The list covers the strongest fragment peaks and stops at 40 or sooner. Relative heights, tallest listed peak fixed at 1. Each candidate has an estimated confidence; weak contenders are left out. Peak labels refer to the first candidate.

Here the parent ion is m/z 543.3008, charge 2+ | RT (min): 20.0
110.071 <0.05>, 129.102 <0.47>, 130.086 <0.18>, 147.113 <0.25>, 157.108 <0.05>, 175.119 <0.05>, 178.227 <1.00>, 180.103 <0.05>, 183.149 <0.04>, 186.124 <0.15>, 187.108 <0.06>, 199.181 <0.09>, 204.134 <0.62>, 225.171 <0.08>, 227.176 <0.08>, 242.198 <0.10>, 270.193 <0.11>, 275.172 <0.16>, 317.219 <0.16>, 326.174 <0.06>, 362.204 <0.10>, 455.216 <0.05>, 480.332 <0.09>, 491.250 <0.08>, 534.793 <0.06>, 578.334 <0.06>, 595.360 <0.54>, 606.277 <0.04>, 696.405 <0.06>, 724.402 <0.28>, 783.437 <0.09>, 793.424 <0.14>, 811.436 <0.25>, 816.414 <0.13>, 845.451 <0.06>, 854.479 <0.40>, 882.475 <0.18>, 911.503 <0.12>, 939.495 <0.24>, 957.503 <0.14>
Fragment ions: {"147.113": "y1", "204.134": "y2", "275.172": "y3", "362.204": "y4", "491.250": "y5", "606.277": "y6", "816.414": "y8", "270.193": "b2", "480.332": "b4", "595.360": "b5", "724.402": "b6", "811.436": "b7", "882.475": "b8", "939.495": "b9", "129.102": "y1-18", "130.086": "y1-17", "186.124": "y2-18", "187.108": "y2-17", "578.334": "b5-17", "793.424": "b7-18", "242.198": "a2", "696.405": "a6", "783.437": "a7", "854.479": "a8", "911.503": "a9", "534.793": "parent-17^2+", "326.174": "int. PLD", "455.216": "int. PLDE"}
Peptide: RIPLDESAGK
Confidence: 99%
Modifications: none
Elemental formula: C46H80N14O16
Calculated mass: 1084.5877 Da
Mass error: -0.6 ppm
Bonds covered: 7 of 9
Measured neutral mass: 1084.587 Da
Order not shown by the fragments: R1-I2, P3-L4

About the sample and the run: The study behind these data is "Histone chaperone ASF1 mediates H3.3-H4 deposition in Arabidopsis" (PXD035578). The biological material was derived from Arabidopsis thaliana. The study asks whether the Arabidopsis histone chaperone ASF1 works with the HIRA (H3.3) or CAF-1 (H3.1) deposition pathway. Immunoprecipitation-mass spectrometry of tagged ASF1A and ASF1B from inflorescences identified interacting proteins, alongside genetic, chromatin and transcriptomic analyses of asf1 mutants. Sample conditions: strain: Col-0; method: IP-MS, 140 min gradient, Orbitrap. Protein cleavage by trypsin. Tandem mass spectra were obtained by HCD.